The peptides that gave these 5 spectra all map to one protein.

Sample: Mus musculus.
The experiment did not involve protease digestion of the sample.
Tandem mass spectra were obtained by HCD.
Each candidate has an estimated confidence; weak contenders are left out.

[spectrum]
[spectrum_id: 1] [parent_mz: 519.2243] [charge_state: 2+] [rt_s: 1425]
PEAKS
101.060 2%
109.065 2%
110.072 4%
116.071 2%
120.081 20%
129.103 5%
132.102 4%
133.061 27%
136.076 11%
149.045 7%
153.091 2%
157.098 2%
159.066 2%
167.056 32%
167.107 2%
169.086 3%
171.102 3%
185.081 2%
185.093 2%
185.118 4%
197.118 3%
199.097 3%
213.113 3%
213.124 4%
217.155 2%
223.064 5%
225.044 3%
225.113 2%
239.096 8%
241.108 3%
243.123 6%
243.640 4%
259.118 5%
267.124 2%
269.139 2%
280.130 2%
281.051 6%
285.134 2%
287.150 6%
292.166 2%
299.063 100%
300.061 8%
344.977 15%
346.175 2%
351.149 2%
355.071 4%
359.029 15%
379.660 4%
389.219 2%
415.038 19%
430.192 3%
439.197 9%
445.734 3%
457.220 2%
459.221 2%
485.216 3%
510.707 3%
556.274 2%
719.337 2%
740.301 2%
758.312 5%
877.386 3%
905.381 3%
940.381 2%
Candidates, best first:
  PSYHTDGFN, probability 99%
Fragment ions: 110.072 (imm. H); 120.081 (imm. F); 133.061 (y1); 136.076 (imm. Y); 157.098 (a2); 185.093 (b2); 280.130 (y2); 351.149 (b6++); 379.660 (b7++); 457.220 (a4); 485.216 (b4); 510.707 (precursor-NH3++); 740.301 (b7-H2O); 758.312 (b7); 877.386 (a8); 905.381 (b8); 940.381 (y8)

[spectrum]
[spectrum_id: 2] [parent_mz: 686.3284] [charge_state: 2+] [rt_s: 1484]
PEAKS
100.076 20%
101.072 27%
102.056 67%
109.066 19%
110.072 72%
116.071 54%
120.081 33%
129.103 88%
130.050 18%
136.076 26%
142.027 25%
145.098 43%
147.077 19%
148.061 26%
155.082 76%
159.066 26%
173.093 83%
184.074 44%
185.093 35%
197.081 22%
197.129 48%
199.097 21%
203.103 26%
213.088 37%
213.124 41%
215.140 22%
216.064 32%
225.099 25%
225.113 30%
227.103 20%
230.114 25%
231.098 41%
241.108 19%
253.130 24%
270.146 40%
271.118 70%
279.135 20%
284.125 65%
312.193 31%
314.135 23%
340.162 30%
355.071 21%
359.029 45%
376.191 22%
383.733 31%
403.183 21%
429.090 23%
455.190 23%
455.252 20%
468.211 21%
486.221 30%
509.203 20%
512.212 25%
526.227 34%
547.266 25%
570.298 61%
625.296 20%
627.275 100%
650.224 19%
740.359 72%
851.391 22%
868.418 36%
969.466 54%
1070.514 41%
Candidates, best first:
  ATETTQLTADSHP, probability 99%
Fragment ions: 101.072 (imm. Q); 102.056 (imm. E); 110.072 (imm. H); 116.071 (y1); 145.098 (a2); 155.082 (b2-H2O); 173.093 (b2); 253.130 (y2); 284.125 (b3-H2O); 340.162 (y3); 403.183 (b4); 455.190 (y4); 486.221 (b5-H2O); 526.227 (y5); 627.275 (y6); 740.359 (y7); 851.391 (y8-NH3); 868.418 (y8); 969.466 (y9); 1070.514 (y10)

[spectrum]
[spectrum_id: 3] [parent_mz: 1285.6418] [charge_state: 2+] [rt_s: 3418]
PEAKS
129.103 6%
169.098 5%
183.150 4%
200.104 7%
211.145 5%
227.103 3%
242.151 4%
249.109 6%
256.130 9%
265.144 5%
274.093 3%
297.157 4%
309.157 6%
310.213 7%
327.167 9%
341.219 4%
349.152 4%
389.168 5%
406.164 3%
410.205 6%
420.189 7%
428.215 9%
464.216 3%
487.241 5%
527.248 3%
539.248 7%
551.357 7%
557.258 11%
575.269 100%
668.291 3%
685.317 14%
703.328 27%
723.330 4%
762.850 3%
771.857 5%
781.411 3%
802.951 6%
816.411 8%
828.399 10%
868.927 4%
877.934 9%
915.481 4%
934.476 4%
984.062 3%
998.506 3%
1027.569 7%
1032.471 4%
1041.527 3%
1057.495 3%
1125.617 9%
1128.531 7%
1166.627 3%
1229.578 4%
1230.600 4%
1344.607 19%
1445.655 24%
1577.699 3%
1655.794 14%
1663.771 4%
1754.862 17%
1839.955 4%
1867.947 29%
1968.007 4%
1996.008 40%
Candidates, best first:
  AQLQSDEREATDTPIVIQPASATE, probability 99%
Fragment ions: 169.098 (internal PA); 183.150 (internal PI-CO); 200.104 (b2); 211.145 (internal PI); 242.151 (internal QL); 249.109 (y2); 256.130 (internal PAS); 297.157 (internal QPA); 310.213 (internal PIV); 327.167 (internal PASA); 341.219 (internal VIQ); 389.168 (y4-H2O); 428.215 (internal PASAT); 551.357 (internal PIVIQ); 557.258 (y6-H2O); 575.269 (y6); 685.317 (y7-H2O); 703.328 (y7); 723.330 (b13++); 762.850 (b14-H2O++); 771.857 (b14++); 816.411 (y8); 828.399 (b15++); 868.927 (b16-H2O++); 877.934 (b16++); 915.481 (y9); 934.476 (b17++); 998.506 (b18++); 1057.495 (b9); 1125.617 (y11); 1128.531 (b10); 1229.578 (b11); 1344.607 (b12); 1445.655 (b13); 1655.794 (b15); 1754.862 (b16); 1839.955 (a17); 1867.947 (b17); 1968.007 (a18); 1996.008 (b18)

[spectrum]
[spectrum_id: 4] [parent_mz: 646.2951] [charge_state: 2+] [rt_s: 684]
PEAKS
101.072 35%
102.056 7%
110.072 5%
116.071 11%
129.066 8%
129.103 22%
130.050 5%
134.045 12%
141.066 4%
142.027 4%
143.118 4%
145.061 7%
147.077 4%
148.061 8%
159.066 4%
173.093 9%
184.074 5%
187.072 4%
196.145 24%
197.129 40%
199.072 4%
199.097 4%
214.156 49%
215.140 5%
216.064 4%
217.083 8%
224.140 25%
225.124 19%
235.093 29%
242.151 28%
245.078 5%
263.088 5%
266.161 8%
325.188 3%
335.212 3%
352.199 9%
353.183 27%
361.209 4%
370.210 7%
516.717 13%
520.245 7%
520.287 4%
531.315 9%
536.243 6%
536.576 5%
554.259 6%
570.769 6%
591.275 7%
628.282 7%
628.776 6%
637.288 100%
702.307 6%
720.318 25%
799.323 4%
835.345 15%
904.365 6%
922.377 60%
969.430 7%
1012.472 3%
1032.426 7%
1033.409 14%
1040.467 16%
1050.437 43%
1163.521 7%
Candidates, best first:
  QLQSDEREATD, probability 99%
Fragment ions: 101.072 (a1); 102.056 (imm. E); 134.045 (y1); 173.093 (internal AT); 214.156 (a2); 217.083 (y2-H2O); 224.140 (b2-H2O); 225.124 (b2-NH3); 235.093 (y2); 242.151 (b2); 245.078 (internal DE); 352.199 (b3-H2O); 353.183 (b3-NH3); 370.210 (b3); 516.717 (y9-H2O++); 520.245 (b9-H2O++); 554.259 (b5-H2O); 570.769 (b10-H2O++); 591.275 (y5); 637.288 (precursor-H2O++); 702.307 (y6-H2O); 720.318 (y6); 835.345 (y7); 904.365 (y8-H2O); 922.377 (y8); 969.430 (b8-NH3); 1032.426 (y9-H2O); 1033.409 (y9-NH3); 1040.467 (b9-NH3); 1050.437 (y9); 1163.521 (y10)

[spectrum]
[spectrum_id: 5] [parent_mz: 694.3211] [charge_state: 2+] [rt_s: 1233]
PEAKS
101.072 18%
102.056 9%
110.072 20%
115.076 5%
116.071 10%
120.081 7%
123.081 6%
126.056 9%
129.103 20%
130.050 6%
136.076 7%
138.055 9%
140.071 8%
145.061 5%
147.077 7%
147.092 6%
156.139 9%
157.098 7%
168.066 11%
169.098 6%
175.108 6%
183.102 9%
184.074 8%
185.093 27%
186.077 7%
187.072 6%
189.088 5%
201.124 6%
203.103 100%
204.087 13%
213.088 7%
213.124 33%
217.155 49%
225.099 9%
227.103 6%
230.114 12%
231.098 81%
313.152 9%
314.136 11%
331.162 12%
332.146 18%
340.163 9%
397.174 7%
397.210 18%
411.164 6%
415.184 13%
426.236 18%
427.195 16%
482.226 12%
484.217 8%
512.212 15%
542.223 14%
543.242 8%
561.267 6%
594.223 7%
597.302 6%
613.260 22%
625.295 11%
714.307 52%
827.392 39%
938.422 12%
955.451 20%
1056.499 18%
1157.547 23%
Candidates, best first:
  TETTQLTADSHPS, probability 90%
Fragment ions: 101.072 (imm. Q); 102.056 (imm. E); 110.072 (imm. H); 185.093 (y2-H2O); 187.072 (internal AD); 203.103 (y2); 213.088 (b2-H2O); 225.099 (internal SH); 230.114 (internal TQ); 231.098 (b2); 313.152 (internal TTQ-H2O); 314.136 (b3-H2O); 331.162 (internal TTQ); 332.146 (b3); 340.163 (y3); 411.164 (internal ADSH); 415.184 (b4-H2O); 427.195 (y4); 542.223 (y5); 543.242 (b5-H2O); 613.260 (y6); 714.307 (y7); 827.392 (y8); 938.422 (y9-NH3); 955.451 (y9); 1056.499 (y10); 1157.547 (y11)

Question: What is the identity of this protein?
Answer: DnaJ homolog subfamily C member 5 (Dnajc5, P60904).

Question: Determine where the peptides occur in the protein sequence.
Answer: AQLQSDEREATDTPIVIQPASATE (157-180), QLQSDEREATD (158-168), ATETTQLTADSHP (178-190), TETTQLTADSHPS (179-191), PSYHTDGFN (190-198).

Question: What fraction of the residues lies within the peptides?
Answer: 42/198 residues (21%).